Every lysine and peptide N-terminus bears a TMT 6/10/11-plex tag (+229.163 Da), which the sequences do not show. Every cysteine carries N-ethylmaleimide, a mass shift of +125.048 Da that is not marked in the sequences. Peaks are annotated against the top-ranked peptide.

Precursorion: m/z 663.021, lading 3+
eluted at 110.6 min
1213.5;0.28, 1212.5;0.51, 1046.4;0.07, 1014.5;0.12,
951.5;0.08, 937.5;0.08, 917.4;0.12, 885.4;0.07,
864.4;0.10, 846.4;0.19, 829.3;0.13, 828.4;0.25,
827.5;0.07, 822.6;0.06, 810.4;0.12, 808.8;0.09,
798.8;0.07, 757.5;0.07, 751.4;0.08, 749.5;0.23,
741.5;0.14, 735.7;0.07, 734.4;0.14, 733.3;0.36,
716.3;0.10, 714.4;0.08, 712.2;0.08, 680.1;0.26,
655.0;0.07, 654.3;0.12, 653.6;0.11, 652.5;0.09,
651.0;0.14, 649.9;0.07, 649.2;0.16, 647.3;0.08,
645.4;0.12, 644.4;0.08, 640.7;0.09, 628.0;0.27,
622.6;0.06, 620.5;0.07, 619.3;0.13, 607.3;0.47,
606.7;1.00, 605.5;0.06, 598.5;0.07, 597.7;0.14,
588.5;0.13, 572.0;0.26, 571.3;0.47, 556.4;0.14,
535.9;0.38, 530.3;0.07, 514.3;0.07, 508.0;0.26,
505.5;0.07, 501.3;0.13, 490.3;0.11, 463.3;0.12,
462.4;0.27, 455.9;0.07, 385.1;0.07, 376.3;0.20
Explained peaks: y3 at 490.3, y4 at 619.3, y5 at 733.3, y6 at 846.4, y7 at 917.4, y8 at 1046.4, b5 at 741.5, b8++ at 535.9, b10++ at 628.0, b12++ at 749.5, y5-NH3 at 716.3, y13-H2O++ at 757.5, b6-H2O at 810.4, b7-H2O++ at 462.4, b3 or b9++ at 571.3, b6 or y6-H2O at 828.4, y5 M+1 at 734.4
Possible peptides:
#1 ILDVASLEALNECSR, 99%
Chemical formula: C82[13C]4H144N21[15N]O29S
Share of listed intensity explained: 33%
Cleavages seen: 7 of 14
Protein match: Stalled ribosome sensor GCN1 (Gcn1, E9PVA8)
Location: 2635-2649
Taxon: Mus musculus

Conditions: Sampled organism(s): Mus musculus. For digestion, trypsin was used. Which instrument and fragmentation? LTQ Orbitrap Velos and CID. Fragment masses are of low resolution, good to about 0.5 m/z.